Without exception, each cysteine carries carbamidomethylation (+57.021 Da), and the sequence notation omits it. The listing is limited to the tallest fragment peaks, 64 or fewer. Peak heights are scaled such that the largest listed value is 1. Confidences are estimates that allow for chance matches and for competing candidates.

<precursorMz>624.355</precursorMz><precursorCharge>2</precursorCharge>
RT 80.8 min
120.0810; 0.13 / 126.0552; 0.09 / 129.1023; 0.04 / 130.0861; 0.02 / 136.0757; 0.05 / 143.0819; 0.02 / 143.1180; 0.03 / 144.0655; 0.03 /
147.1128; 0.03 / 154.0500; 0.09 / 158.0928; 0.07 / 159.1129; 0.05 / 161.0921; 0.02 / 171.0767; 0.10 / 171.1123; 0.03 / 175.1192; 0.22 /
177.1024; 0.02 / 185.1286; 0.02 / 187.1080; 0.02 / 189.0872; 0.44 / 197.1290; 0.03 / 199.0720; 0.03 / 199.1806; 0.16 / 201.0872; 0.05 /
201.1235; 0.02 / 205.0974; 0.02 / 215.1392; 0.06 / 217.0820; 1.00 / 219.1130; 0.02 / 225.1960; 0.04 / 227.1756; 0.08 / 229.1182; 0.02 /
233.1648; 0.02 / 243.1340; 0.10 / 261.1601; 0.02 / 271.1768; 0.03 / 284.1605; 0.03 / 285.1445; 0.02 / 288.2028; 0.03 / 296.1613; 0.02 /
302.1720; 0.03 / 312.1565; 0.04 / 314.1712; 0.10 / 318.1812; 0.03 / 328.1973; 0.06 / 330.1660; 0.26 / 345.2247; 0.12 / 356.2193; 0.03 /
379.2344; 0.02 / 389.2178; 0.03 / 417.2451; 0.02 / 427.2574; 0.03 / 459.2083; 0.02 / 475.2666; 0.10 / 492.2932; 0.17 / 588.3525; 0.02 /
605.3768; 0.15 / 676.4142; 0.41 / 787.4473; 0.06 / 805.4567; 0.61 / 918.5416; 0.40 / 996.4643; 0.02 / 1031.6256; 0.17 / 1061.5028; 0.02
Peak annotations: y1 +R = 175.12; y2 +I = 288.20; y3 +G = 345.22; y4 +F = 492.29; y5 +L = 605.38; y6 +A = 676.41; y7 +E = 805.46; y8 +L = 918.54; y9 +L = 1031.63; b2 +SE = 217.08; b3 +L = 330.17; y1-NH3 = 158.09; y2-NH3 = 271.18; y3-NH3 = 328.20; y4-NH3 = 475.27; y5-NH3 = 588.35; y7-H2O = 787.45; b2-H2O = 199.07; b3-H2O = 312.16; a2 = 189.09; a3 = 302.17; GI-CO internal = 143.12; GI internal = 171.11; FG-CO internal = 177.10; AL internal = 185.13; LL-CO internal = 199.18; EA internal = 201.09; FG internal = 205.10; EL-CO internal = 215.14; LL internal = 227.18; LF-CO internal = 233.16; EL internal = 243.13; LF internal = 261.16; LEA-H2O internal = 296.16; LEA internal = 314.17; LFG internal = 318.18; ELL internal = 356.22; ALFG internal = 389.22; LLEA internal = 427.26; F immonium = 120.08
Potential peptides: {"SELLEALFGIR": 0.99}
Molecular formula: C57H94N14O17
Share of listed intensity explained: 87%
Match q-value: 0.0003
Protein: Galactose/methyl galactoside import ATP-binding protein MglA (mglA, Q73KK2)
Observed mass: 1246.695 Da
Residues whose order the peaks leave open: S1-E2

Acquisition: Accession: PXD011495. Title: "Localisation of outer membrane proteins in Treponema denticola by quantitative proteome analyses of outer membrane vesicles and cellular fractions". The sample analysed here came from Treponema denticola ATCC 35405. Conditions of this sample: strain: ATCC 35405. Peptides were produced with trypsin as the protease. How were the spectra acquired? On Q Exactive, using HCD.